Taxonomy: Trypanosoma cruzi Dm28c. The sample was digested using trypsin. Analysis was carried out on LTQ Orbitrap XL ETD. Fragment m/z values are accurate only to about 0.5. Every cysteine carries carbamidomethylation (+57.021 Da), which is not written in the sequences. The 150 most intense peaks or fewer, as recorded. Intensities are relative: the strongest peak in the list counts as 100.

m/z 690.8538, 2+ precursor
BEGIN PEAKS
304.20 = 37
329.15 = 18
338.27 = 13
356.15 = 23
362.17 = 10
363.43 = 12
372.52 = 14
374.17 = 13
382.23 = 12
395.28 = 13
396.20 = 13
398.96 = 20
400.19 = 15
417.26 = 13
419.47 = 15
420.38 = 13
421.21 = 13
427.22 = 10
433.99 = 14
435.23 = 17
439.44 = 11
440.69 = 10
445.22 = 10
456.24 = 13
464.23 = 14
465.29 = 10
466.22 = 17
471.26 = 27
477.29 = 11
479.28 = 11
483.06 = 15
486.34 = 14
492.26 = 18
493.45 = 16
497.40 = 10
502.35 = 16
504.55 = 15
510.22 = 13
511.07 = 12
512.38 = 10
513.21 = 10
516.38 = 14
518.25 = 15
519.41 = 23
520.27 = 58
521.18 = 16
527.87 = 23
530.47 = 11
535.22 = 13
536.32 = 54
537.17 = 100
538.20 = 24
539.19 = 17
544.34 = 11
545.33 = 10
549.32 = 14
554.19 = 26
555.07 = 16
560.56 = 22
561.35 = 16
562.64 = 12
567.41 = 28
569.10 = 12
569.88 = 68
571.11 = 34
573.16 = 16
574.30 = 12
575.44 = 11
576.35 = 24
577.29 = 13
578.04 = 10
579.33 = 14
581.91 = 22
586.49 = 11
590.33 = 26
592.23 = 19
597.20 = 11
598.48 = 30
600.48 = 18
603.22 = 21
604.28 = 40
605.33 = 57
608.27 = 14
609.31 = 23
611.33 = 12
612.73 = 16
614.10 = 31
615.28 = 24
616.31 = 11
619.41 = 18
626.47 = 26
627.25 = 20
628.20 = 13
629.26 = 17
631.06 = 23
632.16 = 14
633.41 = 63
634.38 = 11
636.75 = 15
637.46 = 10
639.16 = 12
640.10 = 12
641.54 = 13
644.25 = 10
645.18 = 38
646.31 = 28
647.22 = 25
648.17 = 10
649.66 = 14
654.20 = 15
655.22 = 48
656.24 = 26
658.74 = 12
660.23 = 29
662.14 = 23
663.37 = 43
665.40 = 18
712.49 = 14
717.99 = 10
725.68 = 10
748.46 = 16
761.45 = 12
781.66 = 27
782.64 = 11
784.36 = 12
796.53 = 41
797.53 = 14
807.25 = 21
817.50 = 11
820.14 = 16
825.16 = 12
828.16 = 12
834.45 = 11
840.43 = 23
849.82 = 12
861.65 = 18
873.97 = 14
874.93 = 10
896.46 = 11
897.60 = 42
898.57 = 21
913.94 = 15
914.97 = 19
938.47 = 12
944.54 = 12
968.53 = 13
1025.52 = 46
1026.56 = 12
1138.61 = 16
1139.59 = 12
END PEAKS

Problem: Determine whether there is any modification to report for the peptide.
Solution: Negative.

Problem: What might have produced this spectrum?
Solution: EILGATYITDER
Estimated probability: 99%
Not ruled out: none close

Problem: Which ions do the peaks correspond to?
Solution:
304.20,y2
338.27,b3-H2O
395.28,b4-H2O
520.27,y4
521.18,y4 isotope
567.41,b6-H2O
569.88,y10++
633.41,y5
634.38,y5 isotope
748.46,b7
796.53,y6
797.53,y6 isotope
897.60,y7
898.57,y7 isotope
944.54,b9-H2O
968.53,y8
1025.52,y9
1026.56,y9 isotope
1138.61,y10
1139.59,y10 isotope

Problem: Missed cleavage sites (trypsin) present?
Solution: Missed sites: 0.

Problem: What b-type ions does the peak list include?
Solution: b7.